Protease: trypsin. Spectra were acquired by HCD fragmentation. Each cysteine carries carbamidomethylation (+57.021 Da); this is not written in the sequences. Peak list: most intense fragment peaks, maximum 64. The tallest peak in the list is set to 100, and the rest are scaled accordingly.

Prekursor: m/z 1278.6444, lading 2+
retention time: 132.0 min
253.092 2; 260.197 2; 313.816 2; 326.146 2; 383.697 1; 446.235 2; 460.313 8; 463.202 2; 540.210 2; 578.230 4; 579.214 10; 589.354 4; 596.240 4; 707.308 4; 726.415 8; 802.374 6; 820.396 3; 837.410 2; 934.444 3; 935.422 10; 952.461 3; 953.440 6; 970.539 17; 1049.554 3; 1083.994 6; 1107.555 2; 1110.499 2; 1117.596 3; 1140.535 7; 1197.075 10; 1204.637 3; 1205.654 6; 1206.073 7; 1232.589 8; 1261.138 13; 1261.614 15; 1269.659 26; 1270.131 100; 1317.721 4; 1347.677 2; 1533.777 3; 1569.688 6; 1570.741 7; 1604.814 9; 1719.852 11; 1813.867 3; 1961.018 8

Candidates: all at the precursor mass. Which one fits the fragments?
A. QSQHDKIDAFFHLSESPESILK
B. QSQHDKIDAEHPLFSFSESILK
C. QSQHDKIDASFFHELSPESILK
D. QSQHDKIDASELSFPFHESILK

D
Ion matches (b and y): 10 for A, 10 for B, 11 for C and 16 for D.

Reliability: high, 99%
Identified fragments:
253.092 → int. HD
260.197 → y2
326.146 → b3-H2O
460.313 → y4
463.202 → b4-H2O
578.230 → b5-H2O
579.214 → b5-NH3
589.354 → y5
596.240 → b5
707.308 → b6-NH3
726.415 → y6
820.396 → b7-NH3
837.410 → b7
934.444 → b8-H2O
935.422 → b8-NH3
952.461 → b8
970.539 → y8
1083.994 → b19-NH3^2+
1110.499 → b10
1117.596 → y9
1140.535 → b20-NH3^2+
1197.075 → b21-NH3^2+
1204.637 → y10
1269.659 → p-H2O^2+
1270.131 → p-NH3^2+
1317.721 → y11
1533.777 → y13
1569.688 → b14-NH3
1604.814 → y14
1719.852 → y15
1813.867 → b16-NH3
1961.018 → y17